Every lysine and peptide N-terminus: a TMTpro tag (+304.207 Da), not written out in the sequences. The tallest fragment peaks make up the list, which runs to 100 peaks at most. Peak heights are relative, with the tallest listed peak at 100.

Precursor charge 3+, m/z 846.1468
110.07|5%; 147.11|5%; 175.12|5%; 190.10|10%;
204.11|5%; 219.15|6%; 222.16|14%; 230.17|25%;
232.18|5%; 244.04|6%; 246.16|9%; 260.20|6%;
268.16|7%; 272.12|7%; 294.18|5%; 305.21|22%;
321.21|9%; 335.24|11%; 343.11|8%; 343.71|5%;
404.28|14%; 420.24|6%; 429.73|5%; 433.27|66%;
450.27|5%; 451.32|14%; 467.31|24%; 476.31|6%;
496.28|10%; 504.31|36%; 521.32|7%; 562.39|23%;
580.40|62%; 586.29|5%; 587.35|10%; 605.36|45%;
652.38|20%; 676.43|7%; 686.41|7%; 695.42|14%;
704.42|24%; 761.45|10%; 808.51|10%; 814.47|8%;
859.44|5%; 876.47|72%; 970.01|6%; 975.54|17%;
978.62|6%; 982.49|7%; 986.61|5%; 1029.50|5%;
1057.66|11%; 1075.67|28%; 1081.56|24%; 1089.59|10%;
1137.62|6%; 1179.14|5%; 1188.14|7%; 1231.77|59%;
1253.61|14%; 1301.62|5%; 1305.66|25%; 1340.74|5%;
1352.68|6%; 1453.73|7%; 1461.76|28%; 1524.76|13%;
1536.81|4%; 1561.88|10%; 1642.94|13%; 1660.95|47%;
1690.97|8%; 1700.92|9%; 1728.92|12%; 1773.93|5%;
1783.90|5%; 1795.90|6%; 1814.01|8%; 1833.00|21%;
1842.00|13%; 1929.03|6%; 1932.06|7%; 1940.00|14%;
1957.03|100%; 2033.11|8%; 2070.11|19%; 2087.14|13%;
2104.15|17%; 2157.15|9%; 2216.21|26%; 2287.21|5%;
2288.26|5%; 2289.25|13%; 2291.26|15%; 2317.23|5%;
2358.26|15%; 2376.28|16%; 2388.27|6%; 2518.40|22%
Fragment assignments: no assignments
Candidate sequences: no confident match
Measured neutral mass: 2535.419 Da

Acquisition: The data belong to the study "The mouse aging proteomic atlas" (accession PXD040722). The sample comes from Mus musculus. Sample details: strain: C57BL/6J; genotype: wild type; mixed in run: ages 6, 15, 24 and 30 months. Peptides were generated by digestion with trypsin. Instrument used: Orbitrap Fusion Lumos.